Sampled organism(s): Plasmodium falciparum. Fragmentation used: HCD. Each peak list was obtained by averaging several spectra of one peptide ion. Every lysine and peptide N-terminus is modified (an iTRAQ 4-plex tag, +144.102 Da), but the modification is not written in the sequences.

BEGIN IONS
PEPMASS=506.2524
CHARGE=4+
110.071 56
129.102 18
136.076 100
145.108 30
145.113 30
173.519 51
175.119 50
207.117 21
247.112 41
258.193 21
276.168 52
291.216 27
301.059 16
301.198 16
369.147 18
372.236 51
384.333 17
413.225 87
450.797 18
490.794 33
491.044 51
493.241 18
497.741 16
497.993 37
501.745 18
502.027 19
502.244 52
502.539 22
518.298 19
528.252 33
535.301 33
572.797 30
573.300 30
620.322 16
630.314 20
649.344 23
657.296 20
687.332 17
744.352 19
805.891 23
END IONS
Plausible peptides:
#1 INYNNDKTNEDHTR, probability 99%
Elemental formula: C78[13C]6H132N26[15N]2O30 | Calculated monoisotopic mass: 2020.9806 Da | Intensity explained: 56% | Residues whose order the peaks leave open: K7-N9
Fragment matches:
y1 175.119
y2 276.168
y3 413.225
y3²⁺ 207.117
y4 528.252
y5 657.296
y8²⁺ 572.797
y9²⁺ 630.314
y10²⁺ 687.332
y11²⁺ 744.352
b1 258.193
b2 372.236
b3 535.301
b4 649.344
precursor-H2O⁴⁺ 501.745
imm(H) 110.071
imm(Y) 136.076
cleaved tag 145.108
y8²⁺+i 573.300